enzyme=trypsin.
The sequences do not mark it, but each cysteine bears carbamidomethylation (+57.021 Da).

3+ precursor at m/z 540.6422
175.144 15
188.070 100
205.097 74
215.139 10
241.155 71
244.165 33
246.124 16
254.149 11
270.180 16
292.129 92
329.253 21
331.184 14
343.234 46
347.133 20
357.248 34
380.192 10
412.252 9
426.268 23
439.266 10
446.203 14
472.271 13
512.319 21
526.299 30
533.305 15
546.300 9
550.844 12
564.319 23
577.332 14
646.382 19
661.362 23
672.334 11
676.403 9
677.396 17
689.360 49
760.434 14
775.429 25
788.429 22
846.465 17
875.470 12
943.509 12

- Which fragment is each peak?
  y4 = 533.305; y5 = 646.382; y6 = 775.429; y7 = 846.465; y8 = 943.509; y8 2+ = 472.271; b3 = 380.192; b5 = 564.319; b6 = 677.396; b5-H2O = 546.300; a2 = 215.139

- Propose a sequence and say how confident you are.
  ELHLAIPAEITREK
ID confidence: 99%

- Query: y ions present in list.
  y4, y5, y6, y7 and y8.